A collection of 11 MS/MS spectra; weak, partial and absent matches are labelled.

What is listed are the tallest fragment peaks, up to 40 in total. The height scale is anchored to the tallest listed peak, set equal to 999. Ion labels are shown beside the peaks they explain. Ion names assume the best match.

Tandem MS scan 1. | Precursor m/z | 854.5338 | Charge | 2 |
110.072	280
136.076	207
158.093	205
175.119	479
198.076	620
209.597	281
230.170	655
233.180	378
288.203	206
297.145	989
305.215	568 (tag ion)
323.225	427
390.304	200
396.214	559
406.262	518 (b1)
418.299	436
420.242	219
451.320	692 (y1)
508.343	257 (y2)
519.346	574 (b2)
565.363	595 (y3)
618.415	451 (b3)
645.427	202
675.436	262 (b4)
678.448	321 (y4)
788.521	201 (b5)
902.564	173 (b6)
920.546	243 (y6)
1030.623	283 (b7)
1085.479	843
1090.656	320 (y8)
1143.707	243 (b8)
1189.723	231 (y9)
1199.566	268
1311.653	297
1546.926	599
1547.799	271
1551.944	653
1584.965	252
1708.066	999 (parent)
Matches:
- (tmtpro)-TIVGLNQLGGK(tmtpro) [99%]
Elemental formula: C64[13C]14H136N16[15N]4O21
Cleavages seen: 10 of 10
Order taken from the database: none

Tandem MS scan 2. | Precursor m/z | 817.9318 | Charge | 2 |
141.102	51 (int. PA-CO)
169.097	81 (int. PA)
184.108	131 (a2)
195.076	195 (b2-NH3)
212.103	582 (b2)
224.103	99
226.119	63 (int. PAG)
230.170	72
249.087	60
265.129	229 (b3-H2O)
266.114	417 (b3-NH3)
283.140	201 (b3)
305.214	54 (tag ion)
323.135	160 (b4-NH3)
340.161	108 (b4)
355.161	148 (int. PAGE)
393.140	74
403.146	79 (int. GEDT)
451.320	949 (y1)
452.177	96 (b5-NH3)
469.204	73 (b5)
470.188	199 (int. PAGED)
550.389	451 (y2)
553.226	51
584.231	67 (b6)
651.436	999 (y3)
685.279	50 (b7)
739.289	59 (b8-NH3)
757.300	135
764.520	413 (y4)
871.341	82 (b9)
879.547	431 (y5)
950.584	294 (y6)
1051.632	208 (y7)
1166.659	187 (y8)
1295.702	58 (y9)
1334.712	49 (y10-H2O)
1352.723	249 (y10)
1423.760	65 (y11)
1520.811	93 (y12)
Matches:
- NPAGEDTADITVK(tmtpro) [99%]
Elemental formula: C63[13C]7H116N16[15N]2O26
Cleavages seen: 12 of 12
Order taken from the database: none

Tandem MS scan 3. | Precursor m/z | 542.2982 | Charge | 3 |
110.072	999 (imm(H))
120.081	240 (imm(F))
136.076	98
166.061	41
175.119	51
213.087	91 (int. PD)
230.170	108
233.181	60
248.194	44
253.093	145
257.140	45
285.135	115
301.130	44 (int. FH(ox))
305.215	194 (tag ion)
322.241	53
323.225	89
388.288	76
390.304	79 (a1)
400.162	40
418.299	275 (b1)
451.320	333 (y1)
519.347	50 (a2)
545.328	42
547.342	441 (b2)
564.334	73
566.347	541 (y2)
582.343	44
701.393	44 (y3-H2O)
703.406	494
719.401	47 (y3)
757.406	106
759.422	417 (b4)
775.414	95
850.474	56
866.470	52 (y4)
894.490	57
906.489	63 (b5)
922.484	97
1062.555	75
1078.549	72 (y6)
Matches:
- (tmtpro)-LEPDFH(ox)DK(tmtpro) [65%]
- (tmtpro)-LEP(ox)DFHDK(tmtpro) [5%]
- something else [30%]
Same sequence; the site is what is uncertain.

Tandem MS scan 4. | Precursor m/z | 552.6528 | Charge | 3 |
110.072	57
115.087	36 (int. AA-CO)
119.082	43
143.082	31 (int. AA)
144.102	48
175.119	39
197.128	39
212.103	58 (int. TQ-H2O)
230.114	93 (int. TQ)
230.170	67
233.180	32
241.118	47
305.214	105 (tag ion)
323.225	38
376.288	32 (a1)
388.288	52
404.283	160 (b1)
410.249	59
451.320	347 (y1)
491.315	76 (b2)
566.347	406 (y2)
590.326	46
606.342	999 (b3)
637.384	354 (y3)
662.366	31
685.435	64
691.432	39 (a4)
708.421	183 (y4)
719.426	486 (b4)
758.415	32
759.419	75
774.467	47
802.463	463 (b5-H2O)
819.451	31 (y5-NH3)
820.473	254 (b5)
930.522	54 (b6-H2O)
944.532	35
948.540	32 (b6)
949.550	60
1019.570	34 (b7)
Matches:
- (tmtpro)-VSDLTQAAN(deam)K(tmtpro) [99%]
Elemental formula: C59[13C]14H124N14[15N]4O24
Cleavages seen: 9 of 9
Order taken from the database: none

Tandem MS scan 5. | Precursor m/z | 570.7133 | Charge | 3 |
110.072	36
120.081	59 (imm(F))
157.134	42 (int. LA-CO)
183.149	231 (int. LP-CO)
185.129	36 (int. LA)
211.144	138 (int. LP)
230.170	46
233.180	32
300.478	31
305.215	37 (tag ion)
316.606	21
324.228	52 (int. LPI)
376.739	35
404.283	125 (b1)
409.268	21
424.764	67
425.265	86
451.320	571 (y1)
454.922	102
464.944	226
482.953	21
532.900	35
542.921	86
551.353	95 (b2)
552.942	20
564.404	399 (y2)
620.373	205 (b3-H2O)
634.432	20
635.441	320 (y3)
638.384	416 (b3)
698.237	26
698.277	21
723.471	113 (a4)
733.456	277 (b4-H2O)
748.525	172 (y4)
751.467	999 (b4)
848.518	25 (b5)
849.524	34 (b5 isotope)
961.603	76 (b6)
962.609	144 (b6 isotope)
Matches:
- (tmtpro)-VFSLPILAIK(tmtpro) selected as M+1 [99%]
Elemental formula: C71[13C]14H143N13[15N]4O18
Cleavages seen: 9 of 9
Order taken from the database: none

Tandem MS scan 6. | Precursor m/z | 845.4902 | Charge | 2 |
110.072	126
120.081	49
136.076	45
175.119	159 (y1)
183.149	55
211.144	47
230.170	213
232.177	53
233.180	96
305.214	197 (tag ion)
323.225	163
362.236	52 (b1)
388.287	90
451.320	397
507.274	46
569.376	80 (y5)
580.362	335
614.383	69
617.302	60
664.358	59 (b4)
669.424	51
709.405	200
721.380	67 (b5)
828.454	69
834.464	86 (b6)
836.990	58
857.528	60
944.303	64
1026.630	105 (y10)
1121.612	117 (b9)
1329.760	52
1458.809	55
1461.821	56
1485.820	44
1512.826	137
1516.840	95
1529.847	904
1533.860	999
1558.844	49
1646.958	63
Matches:
- (tmtpro)-GSSQGISVTPILAR [70%]
- something else [30%]

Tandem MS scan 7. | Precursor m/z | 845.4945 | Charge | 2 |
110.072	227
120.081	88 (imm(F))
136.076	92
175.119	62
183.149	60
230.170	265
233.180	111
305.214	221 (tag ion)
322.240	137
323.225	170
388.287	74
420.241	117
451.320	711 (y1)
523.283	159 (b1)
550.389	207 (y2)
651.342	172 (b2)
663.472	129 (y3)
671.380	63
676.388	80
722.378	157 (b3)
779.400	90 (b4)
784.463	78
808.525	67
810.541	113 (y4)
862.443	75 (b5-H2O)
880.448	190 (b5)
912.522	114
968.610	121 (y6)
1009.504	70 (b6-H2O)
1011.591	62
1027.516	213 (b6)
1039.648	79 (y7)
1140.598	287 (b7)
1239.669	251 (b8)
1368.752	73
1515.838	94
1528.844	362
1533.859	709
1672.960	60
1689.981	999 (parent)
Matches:
- (tmtpro)-W(diox)QAGTFLVK(tmtpro) [90%]
Elemental formula: C67[13C]14H126N14[15N]4O20
Cleavages seen: 8 of 8
Order taken from the database: none

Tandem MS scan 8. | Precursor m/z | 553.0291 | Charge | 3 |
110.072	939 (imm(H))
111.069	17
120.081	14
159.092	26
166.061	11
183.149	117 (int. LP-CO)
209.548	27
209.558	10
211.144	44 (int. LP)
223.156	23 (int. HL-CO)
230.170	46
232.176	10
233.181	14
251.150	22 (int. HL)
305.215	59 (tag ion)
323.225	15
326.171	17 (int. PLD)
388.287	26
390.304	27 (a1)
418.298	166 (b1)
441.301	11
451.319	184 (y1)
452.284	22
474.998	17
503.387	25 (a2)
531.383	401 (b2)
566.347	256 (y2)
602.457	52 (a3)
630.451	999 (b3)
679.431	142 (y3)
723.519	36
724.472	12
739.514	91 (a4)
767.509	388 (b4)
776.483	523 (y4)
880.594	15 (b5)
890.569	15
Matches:
- (tmtpro)-LLVHLPLDK(tmtpro) selected as M+1 [99%]
Elemental formula: C66[13C]14H136N14[15N]4O18
Cleavages seen: 8 of 8
Order taken from the database: none

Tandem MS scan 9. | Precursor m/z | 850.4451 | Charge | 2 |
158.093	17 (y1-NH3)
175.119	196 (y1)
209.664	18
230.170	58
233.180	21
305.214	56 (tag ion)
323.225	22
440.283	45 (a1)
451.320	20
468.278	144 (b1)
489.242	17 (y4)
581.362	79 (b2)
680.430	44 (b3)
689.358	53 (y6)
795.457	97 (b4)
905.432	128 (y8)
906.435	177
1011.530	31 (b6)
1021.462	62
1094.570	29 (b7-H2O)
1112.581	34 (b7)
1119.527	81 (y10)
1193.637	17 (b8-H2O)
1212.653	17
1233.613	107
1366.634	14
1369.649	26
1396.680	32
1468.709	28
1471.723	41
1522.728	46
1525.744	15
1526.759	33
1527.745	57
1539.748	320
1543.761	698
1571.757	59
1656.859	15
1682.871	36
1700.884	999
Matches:
- (tmtpro)-YIVDSETVQAN(deam)R [85%]
- (tmtpro)-YIVDSETVQ(deam)ANR [15%]
Same sequence; the site is what is uncertain.
Elemental formula: C67[13C]7H119N17[15N]2O26
Cleavages seen: 8 of 11
Order taken from the database: S5-E6, Q9-N11

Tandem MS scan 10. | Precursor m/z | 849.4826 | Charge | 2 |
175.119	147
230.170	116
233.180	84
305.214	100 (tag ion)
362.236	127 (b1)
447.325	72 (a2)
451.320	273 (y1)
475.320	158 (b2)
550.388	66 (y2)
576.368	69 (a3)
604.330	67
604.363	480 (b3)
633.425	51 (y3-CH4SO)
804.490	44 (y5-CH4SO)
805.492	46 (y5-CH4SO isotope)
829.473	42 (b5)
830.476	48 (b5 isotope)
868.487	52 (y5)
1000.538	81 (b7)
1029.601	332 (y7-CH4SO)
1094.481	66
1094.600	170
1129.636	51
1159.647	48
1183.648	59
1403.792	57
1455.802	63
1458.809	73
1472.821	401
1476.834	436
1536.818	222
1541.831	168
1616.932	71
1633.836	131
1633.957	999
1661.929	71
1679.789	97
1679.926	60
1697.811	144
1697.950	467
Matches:
- (tmtpro)-GIEPQGNM(ox)VK(tmtpro) selected as M+1 [99%]
Elemental formula: C61[13C]14H127N15[15N]4O22S
Cleavages seen: 7 of 9
Order taken from the database: P4-Q5, G6-N7

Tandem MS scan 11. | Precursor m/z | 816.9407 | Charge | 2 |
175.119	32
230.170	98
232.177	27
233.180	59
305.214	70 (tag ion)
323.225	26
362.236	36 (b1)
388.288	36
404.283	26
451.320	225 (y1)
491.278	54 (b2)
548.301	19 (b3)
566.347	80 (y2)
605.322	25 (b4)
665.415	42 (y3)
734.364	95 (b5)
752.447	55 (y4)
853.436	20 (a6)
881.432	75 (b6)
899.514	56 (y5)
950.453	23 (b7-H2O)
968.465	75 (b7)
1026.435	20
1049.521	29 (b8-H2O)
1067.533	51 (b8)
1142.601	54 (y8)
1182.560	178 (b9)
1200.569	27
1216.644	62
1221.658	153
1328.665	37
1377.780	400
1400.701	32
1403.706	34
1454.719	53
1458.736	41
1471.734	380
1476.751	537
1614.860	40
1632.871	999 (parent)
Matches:
- (tmtpro)-GEGGEFSVDK(tmtpro) [99%]
Elemental formula: C59[13C]14H115N13[15N]4O24
Cleavages seen: 9 of 9
Order taken from the database: none

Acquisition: The origin of the sample is Python bivittatus. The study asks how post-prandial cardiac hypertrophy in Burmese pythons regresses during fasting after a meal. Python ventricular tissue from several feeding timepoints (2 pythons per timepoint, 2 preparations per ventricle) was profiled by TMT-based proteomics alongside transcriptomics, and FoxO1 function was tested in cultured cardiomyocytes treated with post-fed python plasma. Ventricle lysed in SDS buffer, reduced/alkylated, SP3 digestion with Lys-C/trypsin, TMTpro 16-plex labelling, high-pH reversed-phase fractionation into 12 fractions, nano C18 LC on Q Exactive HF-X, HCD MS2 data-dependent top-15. Proteins were proteolysed with trypsin. The instrument was Q Exactive HF-X. Processing: isotope clusters collapsed and converted to charge 1; other peaks left as measured.